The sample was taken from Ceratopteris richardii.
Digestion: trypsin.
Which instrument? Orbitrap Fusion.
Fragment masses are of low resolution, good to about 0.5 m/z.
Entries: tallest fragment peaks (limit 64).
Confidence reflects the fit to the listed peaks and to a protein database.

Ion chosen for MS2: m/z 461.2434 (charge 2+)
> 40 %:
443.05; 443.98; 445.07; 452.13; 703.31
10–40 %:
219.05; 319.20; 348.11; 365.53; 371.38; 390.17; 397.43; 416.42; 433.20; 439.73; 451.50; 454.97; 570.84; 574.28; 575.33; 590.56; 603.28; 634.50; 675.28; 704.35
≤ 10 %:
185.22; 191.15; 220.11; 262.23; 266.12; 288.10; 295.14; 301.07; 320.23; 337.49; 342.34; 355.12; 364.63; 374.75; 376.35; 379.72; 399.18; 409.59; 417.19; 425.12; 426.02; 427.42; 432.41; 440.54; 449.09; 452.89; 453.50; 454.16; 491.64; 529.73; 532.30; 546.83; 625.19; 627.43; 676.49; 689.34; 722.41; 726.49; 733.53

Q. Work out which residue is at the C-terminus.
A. Arginine [R].

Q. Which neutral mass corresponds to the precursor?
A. M = (m/z − 1.00728) × 2 = 920.472 Da.

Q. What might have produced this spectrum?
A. FAEIAAGSR (confidence 95%)

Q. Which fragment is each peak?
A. y2 = 262.23, y3 = 319.20, y4 = 390.17, y6 = 574.28, y7 = 703.31, b2 = 219.05, b3 = 348.11, b5 = 532.30, b6 = 603.28, a2 = 191.15, a4 = 433.20, parent-H2O++ = 452.13, y7 13C = 704.35

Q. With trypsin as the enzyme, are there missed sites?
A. Missed sites: 0.